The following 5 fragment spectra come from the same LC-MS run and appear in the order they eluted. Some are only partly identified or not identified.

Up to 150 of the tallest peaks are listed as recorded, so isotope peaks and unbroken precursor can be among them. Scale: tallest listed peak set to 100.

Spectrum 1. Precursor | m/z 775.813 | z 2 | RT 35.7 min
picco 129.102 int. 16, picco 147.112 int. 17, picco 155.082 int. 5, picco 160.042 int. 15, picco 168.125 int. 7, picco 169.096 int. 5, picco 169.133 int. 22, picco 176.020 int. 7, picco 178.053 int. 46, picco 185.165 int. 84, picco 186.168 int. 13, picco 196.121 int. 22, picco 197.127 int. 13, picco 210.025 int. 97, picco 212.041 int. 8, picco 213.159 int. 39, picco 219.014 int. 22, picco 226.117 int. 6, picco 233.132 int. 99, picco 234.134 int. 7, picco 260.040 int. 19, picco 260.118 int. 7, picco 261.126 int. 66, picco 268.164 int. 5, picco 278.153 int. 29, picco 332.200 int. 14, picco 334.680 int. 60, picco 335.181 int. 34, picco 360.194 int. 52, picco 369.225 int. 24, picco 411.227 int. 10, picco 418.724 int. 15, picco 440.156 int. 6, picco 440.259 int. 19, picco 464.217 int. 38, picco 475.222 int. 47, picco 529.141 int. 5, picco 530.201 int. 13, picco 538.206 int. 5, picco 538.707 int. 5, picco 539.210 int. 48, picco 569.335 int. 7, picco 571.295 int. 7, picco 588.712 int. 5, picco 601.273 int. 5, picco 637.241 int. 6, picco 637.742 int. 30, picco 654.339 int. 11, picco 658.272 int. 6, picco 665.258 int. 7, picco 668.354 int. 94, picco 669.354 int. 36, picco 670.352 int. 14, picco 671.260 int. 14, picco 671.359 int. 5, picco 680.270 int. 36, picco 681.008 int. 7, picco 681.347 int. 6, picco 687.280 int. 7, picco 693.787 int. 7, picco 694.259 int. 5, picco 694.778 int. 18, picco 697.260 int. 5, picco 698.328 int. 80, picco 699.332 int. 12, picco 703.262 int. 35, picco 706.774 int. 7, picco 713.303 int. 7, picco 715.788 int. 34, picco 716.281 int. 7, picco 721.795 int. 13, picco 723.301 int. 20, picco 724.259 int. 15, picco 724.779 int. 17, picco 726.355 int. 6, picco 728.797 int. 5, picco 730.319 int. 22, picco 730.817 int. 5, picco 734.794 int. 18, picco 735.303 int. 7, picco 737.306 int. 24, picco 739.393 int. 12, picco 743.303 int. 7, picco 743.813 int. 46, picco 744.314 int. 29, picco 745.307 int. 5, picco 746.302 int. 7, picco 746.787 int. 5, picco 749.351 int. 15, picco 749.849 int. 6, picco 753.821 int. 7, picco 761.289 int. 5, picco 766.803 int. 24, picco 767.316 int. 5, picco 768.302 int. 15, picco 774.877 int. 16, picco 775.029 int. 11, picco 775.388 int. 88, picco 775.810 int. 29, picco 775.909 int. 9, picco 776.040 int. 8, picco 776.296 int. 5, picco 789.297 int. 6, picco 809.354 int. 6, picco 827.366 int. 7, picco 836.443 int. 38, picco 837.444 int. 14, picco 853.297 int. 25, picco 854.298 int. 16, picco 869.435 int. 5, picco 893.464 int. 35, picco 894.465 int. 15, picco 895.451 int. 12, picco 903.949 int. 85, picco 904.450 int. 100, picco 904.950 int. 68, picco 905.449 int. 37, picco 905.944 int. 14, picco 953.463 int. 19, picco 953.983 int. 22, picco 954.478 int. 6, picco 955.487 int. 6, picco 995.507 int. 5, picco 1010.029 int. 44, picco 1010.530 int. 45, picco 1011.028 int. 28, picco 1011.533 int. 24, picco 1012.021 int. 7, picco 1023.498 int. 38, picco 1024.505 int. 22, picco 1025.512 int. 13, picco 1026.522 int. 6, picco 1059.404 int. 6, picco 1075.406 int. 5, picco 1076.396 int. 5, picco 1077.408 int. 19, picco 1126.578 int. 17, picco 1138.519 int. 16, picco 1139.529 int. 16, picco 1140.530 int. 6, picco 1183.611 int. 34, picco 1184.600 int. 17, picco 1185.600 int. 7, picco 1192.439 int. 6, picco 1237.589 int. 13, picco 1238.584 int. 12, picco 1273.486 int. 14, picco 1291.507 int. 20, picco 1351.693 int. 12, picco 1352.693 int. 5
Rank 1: M(ox)IVDPVEPHGEMK + an iron(III) ion in place of three protons (+52.911 Da) (site open)
How sure: 90%
Source protein: Transcription intermediary factor 1-beta (TRIM28, Q13263)
Ion assignments: 233.132: a2, 698.328: y6, 261.126: b2, 360.194: b3, 743.813: precursor-CH4SO^2, 1023.498: y9, 464.217: y4, 775.810: precursor^2, 278.153: y2, 744.314: precursor-CH4SO^2+i, 853.297: b7, 766.803: precursor-H2O^2, 1024.505: y9+i, 147.112: y1, 854.298: b7+i, 129.102: y1-H2O, 724.259: b6, 1273.486: b11, 332.200: a3, 1025.512: y9+2i, 197.127: b2-CH4SO, 699.332: y6+i, 234.134: a2+i, 827.366: y7, 693.787: y12-NH3^2, 789.297: b7-CH4SO, 637.241: b11^2, 1026.522: y9+3i, 809.354: y7-H2O, 601.273: y5

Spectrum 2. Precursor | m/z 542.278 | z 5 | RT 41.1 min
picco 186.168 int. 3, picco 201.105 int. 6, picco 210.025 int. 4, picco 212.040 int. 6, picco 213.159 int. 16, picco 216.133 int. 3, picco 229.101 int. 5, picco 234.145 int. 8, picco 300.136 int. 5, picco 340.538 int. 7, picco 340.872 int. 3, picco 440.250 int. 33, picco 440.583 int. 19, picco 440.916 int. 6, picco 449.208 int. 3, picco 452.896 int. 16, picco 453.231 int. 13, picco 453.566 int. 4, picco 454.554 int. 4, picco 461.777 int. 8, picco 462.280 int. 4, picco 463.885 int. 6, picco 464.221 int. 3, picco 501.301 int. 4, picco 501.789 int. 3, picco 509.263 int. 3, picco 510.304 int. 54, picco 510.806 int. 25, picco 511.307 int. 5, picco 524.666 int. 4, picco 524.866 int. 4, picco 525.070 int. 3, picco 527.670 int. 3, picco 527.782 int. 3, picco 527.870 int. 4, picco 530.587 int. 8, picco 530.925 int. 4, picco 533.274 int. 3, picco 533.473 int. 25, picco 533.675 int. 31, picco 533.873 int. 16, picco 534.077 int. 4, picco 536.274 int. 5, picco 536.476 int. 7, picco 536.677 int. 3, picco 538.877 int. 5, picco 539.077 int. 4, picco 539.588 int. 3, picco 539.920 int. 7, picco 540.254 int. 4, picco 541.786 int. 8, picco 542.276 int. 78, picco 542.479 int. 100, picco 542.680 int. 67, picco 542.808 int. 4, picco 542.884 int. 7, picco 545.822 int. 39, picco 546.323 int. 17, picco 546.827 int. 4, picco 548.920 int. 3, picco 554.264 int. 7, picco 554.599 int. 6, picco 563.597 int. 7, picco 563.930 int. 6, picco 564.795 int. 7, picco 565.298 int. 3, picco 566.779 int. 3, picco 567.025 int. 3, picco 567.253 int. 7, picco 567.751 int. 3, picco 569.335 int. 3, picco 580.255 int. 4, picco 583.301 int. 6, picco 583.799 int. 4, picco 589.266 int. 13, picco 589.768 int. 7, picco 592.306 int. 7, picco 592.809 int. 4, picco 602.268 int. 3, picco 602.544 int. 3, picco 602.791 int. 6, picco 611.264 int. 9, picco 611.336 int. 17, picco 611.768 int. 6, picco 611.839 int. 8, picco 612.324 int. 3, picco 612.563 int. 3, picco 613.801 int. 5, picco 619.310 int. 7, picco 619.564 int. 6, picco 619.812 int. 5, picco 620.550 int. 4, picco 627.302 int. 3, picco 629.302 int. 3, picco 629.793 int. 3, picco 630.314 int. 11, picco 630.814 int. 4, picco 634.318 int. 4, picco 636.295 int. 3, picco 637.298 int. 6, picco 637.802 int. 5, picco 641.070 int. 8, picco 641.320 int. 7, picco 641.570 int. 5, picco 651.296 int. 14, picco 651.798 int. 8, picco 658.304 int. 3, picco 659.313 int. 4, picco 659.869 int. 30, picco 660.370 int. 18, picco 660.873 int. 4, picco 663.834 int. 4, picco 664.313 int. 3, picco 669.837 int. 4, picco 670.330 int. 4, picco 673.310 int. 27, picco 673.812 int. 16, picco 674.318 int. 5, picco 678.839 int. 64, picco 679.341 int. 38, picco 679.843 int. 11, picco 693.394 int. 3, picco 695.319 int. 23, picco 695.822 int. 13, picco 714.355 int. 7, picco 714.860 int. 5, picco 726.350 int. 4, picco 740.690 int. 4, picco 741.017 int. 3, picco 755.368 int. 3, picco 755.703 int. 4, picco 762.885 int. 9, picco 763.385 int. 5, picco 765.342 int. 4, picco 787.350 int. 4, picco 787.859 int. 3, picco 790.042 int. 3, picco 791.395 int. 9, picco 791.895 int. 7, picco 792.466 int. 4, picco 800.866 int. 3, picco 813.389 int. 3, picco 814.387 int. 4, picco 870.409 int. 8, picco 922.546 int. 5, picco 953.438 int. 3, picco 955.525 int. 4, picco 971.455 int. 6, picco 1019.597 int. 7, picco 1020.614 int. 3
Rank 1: no confident match

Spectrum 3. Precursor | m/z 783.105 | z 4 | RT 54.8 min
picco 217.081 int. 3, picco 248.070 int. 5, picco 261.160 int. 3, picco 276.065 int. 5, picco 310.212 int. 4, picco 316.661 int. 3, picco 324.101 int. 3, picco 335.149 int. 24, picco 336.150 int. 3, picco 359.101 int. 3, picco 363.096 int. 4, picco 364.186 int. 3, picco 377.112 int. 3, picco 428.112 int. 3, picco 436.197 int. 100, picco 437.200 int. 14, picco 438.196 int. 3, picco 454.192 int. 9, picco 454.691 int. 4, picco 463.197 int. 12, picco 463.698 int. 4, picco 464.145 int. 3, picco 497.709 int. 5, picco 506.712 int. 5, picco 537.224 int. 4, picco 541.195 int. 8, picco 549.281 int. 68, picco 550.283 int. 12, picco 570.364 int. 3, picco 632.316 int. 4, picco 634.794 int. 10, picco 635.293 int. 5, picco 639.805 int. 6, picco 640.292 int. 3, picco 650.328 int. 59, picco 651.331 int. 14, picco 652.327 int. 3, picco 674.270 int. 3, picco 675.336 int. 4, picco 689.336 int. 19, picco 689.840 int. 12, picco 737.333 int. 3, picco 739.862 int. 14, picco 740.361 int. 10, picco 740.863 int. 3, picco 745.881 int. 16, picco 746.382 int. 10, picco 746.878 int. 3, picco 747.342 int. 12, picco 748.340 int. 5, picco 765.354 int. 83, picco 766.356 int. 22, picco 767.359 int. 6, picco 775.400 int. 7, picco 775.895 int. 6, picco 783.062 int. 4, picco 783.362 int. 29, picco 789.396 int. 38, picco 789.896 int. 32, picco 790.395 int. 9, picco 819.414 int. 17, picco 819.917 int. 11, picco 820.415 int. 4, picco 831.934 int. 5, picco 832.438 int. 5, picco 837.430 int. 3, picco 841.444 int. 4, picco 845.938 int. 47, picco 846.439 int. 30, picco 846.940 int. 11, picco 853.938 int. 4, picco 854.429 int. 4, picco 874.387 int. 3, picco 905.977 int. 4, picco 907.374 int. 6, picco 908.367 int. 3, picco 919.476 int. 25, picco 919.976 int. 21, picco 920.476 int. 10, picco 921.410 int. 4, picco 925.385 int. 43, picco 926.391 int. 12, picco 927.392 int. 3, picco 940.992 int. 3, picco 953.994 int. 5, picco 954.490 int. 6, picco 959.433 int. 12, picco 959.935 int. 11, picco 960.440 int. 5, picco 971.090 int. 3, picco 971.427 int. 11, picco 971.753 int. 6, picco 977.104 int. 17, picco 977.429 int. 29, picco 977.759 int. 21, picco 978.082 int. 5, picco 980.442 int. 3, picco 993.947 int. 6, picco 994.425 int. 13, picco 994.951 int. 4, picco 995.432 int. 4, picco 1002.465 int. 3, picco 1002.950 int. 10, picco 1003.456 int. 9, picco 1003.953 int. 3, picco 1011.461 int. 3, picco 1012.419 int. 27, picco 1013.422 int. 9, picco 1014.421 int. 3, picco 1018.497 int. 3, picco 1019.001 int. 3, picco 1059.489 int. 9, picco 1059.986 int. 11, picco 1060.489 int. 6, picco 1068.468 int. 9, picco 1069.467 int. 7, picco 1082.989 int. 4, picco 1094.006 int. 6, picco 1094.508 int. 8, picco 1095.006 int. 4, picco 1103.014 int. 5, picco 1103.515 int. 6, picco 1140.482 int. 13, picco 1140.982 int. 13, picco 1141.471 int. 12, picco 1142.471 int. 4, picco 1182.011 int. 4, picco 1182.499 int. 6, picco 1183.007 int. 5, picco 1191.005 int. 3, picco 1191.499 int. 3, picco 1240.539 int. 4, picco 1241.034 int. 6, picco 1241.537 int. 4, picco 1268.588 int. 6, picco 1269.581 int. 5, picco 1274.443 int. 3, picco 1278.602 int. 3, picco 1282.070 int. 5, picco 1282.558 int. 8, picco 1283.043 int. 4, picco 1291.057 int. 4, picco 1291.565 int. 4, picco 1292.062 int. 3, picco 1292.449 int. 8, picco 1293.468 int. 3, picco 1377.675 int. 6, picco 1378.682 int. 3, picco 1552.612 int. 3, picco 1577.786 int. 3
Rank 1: TVYC(cam)NVHKHEPLVLFC(triox)ESC(cam)DTLTC(cam)R
How sure: 90%
Backbone bonds with an ion: 15 of 24
Source protein: Transcription intermediary factor 1-beta (TRIM28, Q13263)
Ion assignments: 436.197: y3, 765.354: y6, 549.281: y4, 650.328: y5, 845.938: b14^2, 925.385: y7, 789.396: b13^2, 789.896: b13^2+i, 846.439: b14^2+i, 1012.419: y8, 919.476: b15^2, 335.149: y2, 766.356: y6+i, 919.976: b15^2+i, 437.200: y3+i, 739.862: b12^2, 651.331: y5+i, 926.391: y7+i, 747.342: y6-H2O, 550.283: y4+i, 463.197: y7^2, 1059.986: b17^2+i, 846.940: b14^2+2i, 740.361: b12^2+i, 920.476: b15^2+2i, 634.794: b10^2, 1059.489: b17^2, 454.192: y7-H2O^2, 1013.422: y8+i, 790.395: b13^2+2i, 1292.449: y10, 1094.508: b18-H2O^2+i, 541.195: int(LFC(triox)E), 1103.515: b18^2+i, 1094.006: b18-H2O^2, 767.359: y6+2i, 1241.034: b20^2+i, 1060.489: b17^2+2i, 907.374: y7-H2O, 1268.588: b10, 276.065: int(C(cam)D), 635.293: b10^2+i, 748.340: y6-H2O+i, 1103.014: b18^2, 497.709: y8-H2O^2, 248.070: int(SC(cam)), 506.712: y8^2, 1269.581: b10+i, 363.096: int(SC(cam)D), 310.212: int(PLV), 1095.006: b18-H2O^2+2i, 632.316: y5-H2O, 1241.537: b20^2+2i, 1240.539: b20^2, 1291.565: b21^2+i, 454.691: y7-H2O^2+i, 1291.057: b21^2, 463.698: y7^2+i, 1552.612: y12, 570.364: int(PLVLF), 324.101: int(YC(cam)), 740.863: b12^2+2i, 908.367: y7-NH3, 874.387: b7, 1014.421: y8+2i, 336.150: y2+i, 837.430: b14-NH3^2, 364.186: b3, 316.661: y5-H2O^2, 428.112: int(FC(triox)E), 927.392: y7+2i, 359.101: int(ESC(cam)-H2O), 377.112: int(ESC(cam)), 1274.443: y10-H2O, 464.145: int(SC(cam)DT), 1292.062: b21^2+2i, 737.333: b6, 1577.786: b13, 261.160: int(LF), 217.081: int(ES)

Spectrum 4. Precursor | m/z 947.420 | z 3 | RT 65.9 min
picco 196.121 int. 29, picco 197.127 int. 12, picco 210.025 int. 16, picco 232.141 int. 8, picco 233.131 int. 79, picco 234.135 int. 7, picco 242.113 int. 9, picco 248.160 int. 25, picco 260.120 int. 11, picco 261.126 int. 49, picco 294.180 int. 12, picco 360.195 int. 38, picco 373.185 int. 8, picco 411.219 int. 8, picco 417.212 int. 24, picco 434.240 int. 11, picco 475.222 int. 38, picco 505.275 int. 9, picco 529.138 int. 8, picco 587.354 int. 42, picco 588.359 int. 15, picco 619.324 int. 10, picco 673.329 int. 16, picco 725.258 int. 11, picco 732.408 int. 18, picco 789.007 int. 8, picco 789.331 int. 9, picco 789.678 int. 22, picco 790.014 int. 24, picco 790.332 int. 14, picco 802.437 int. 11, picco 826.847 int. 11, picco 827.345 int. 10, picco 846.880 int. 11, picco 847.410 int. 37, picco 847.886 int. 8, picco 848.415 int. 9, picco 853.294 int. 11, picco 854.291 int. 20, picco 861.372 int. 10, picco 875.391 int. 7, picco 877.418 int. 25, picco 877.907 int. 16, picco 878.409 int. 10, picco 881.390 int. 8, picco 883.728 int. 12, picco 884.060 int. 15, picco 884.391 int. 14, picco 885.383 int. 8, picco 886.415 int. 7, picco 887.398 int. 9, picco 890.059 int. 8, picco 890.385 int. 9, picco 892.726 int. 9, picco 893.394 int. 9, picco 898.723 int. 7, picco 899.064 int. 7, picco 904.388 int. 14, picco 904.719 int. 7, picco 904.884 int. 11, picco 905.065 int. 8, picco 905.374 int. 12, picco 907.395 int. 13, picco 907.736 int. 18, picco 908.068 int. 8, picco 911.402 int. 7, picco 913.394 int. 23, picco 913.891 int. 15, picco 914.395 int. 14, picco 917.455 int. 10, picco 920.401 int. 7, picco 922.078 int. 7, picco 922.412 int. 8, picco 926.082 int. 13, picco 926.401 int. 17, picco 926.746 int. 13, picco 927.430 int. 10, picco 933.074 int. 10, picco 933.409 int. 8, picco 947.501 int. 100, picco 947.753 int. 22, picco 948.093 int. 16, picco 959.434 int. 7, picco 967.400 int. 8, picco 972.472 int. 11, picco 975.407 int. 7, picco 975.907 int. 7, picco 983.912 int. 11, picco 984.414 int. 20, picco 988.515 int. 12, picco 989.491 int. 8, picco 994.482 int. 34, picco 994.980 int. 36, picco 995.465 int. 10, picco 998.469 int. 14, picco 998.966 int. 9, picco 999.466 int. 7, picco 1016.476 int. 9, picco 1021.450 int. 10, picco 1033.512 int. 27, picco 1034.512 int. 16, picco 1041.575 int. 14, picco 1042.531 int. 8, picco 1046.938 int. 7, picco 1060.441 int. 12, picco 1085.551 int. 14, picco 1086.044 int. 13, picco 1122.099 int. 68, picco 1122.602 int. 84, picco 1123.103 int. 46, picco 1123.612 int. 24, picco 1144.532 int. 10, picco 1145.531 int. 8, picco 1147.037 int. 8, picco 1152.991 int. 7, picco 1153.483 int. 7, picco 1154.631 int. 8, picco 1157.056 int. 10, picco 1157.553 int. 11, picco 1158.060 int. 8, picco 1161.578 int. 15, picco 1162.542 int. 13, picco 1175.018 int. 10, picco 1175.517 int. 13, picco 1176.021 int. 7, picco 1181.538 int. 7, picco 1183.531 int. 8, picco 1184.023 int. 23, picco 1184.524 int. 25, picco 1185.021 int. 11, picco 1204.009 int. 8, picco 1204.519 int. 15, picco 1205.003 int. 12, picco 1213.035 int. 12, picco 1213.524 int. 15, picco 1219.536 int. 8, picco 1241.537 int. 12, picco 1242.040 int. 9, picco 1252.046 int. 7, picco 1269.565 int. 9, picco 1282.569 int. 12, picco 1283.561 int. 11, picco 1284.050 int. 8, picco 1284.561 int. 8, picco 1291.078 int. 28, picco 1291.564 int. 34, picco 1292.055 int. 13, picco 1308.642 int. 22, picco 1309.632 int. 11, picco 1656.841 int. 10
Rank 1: M(ox)IVDPVEPHGEMKFQWDLNAWTK plus an iron(III) ion in place of three protons (+52.911 Da), site not determined
How sure: 90%
Source protein: Transcription intermediary factor 1-beta (TRIM28, Q13263)
Ion assignments: 233.131: a2, 261.126: b2, 475.222: b4, 360.195: b3, 994.980: y16^2+i, 994.482: y16^2, 1033.512: y8, 248.160: y2, 877.418: y14^2, 417.212: y3-NH3, 1308.642: y10, 732.408: y6, 1034.512: y8+i, 1204.519: b20^2+i, 1161.578: y9, 904.388: b15^2, 926.082: precursor-CH4SO^3, 1175.517: y19-NH3^2+i, 197.127: b2-CH4SO, 904.884: b15^2+i, 434.240: y3, 853.294: b7, 619.324: y5, 1144.532: y9-NH3, 1175.018: y19-NH3^2, 1016.476: y8-NH3, 505.275: y4, 1204.009: b20^2, 1183.531: y19^2, 1145.531: y9-NH3+i, 234.135: a2+i, 1176.021: y19-NH3^2+2i

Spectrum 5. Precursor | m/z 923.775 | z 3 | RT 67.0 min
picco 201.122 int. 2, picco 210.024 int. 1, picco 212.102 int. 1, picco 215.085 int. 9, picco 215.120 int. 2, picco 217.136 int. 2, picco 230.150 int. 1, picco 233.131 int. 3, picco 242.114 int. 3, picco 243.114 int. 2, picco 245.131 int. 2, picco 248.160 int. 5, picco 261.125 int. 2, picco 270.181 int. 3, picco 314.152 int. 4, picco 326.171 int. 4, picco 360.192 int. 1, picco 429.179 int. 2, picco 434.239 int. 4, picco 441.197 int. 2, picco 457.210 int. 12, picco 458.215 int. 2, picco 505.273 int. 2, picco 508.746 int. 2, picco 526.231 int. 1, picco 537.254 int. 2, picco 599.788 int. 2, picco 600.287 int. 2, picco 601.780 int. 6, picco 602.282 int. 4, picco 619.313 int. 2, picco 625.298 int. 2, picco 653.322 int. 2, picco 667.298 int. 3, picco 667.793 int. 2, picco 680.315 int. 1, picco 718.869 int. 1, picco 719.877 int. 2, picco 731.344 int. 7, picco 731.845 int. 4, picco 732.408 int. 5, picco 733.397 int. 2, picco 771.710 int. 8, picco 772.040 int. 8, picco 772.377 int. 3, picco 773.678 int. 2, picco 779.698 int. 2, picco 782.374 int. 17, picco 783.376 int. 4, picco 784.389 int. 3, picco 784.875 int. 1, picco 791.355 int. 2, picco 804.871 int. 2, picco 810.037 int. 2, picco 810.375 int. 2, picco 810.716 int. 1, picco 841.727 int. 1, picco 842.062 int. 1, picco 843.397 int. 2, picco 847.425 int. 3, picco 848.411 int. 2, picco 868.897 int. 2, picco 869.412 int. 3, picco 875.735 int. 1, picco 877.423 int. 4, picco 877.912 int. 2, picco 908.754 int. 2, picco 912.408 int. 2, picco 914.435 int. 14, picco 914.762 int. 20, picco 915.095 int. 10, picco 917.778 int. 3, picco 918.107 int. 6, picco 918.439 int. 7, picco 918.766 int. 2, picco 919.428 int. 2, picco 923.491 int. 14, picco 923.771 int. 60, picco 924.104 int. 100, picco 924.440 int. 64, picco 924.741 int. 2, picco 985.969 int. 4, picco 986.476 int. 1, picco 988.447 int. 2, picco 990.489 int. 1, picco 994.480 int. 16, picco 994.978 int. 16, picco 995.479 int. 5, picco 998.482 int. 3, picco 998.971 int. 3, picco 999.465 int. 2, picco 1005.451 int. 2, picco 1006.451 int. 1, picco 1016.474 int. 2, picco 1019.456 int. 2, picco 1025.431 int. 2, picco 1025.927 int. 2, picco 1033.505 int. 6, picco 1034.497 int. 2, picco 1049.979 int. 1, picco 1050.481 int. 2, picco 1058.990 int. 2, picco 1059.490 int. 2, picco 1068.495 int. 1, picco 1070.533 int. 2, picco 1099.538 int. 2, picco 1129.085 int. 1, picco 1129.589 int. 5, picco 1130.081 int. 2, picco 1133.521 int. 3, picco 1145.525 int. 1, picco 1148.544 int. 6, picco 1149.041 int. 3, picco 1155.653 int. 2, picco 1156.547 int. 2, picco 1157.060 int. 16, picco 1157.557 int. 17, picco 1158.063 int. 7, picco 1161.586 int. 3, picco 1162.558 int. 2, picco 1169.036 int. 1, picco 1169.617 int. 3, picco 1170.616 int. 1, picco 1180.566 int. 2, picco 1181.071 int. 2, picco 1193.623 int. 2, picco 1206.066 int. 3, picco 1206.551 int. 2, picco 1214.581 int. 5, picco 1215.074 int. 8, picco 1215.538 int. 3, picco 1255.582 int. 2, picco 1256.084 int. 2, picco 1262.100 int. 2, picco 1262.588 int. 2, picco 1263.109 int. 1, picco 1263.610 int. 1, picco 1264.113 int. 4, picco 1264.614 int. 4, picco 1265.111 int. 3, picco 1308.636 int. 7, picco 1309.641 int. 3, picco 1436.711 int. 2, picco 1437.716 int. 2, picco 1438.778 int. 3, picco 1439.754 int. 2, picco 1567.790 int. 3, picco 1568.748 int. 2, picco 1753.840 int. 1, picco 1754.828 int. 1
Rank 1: M(ox)IVD(-h2o)PVEPHGEMKFQWDLNAWTK
How sure: 90%
Backbone bonds with an ion: 18 of 22
Source protein: Transcription intermediary factor 1-beta (TRIM28, Q13263)
Ion assignments: 924.104: precursor^3+i, 924.440: precursor^3+2i, 923.771: precursor^3, 782.374: b7, 1157.557: y19^2+i, 1157.060: y19^2, 994.480: y16^2, 994.978: y16^2+i, 457.210: b4, 1158.063: y19^2+2i, 1308.636: y10, 918.439: precursor-H2O^3+2i, 731.344: b13^2, 1033.505: y8, 918.107: precursor-H2O^3+i, 601.780: b11^2, 1148.544: y19-NH3^2, 248.160: y2, 995.479: y16^2+2i, 732.408: y6, 326.171: int(PVE), 783.376: b7+i, 731.845: b13^2+i, 434.239: y3, 985.969: y16-NH3^2, 877.423: y14^2, 602.282: b11^2+i, 1309.641: y10+i, 1149.041: y19-NH3^2+i, 917.778: precursor-H2O^3, 998.482: b9-H2O, 847.425: y7, 1567.790: y12, 233.131: a2, 667.298: b12^2, 1161.586: y9, 1436.711: y11, 508.746: b9^2, 868.897: b15^2, 1050.481: y17-NH3^2, 261.125: b2, 1019.456: b17^2, 1016.474: b9, 1059.490: y17^2+i, 918.766: precursor-H2O^3+3i, 619.313: y5, 653.322: b6, 1058.990: y17^2, 505.273: y4, 458.215: b4+i, 804.871: b14^2, 1437.716: y11+i, 1099.538: y18-H2O^2, 537.254: b10^2, 1753.840: y14, 1049.979: y17-H2O^2, 680.315: int(PHGEMK), 360.192: b3, 718.869: y11^2, 230.150: y2-H2O, 986.476: y16-NH3^2+i

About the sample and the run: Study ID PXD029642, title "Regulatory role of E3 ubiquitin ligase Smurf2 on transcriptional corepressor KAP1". The sample was taken from Homo sapiens. Experimental condition: strain: HEK293T; material: cells; genotype: FLAG-KAP1 overexpression. The protease here was trypsin. Fragmentation: HCD; instrument: Q Exactive.